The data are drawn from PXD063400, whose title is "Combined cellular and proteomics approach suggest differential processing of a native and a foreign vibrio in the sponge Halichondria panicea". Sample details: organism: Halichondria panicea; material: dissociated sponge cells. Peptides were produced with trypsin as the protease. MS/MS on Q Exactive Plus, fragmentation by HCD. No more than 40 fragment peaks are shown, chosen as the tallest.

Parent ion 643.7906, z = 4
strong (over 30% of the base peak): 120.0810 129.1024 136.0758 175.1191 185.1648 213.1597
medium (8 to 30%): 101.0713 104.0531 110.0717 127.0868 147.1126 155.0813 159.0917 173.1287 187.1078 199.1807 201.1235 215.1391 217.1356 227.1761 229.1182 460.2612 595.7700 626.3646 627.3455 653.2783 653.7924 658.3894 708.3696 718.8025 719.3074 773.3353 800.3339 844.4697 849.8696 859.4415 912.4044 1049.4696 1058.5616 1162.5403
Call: GPMLMQDVVYMDEMAHFDRER isolated at M+2 (0.90)
Bonds covered: 9 of 20
Order not fixed by the main ion series: G1-P2, M3-D7, E13-D18, R19-E20
Peak identities: 101.0713: immonium Q, 104.0531: immonium M, 110.0717: immonium H, 120.0810: immonium F, 127.0868: a2, 136.0758: immonium Y, 155.0813: b2, 175.1191: y1, 460.2612: y3, 595.7700: y9++, 653.2783: y10++, 718.8025: y11++, 719.3074: y11++ M+1, 773.3353: b7, 800.3339: y12++, 849.8696: y13++